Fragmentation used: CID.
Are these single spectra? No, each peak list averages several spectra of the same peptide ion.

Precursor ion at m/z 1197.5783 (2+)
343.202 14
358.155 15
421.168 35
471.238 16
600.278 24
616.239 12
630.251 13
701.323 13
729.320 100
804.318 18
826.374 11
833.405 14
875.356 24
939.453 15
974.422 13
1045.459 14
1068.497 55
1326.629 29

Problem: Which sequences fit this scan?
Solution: VEEIEEPLEPALAVAC[Carbamidomethyl]ADDPAR
Probability correct: 99%
Other contenders: -

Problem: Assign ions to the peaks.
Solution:
729.320 → b6
1068.497 → b9
1326.629 → y13
875.356 → y8
600.278 → b5
804.318 → y7
471.238 → b4
939.453 → b8
358.155 → b3
343.202 → y3
833.405 → y16²⁺
1045.459 → y10
974.422 → y9
701.323 → a6
826.374 → b7

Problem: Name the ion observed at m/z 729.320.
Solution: The peak at m/z 729.320 comes from b6, that is, the first 6 residues (VEEIEE), charge 1+.

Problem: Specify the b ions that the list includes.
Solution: b3, b4, b5, b6, b7, b8 and b9.

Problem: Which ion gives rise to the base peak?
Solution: m/z 729.320 is b6: the first 6 residues (VEEIEE), charge 1+.

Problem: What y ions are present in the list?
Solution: y3, y7, y8, y9, y10, y13 and y16.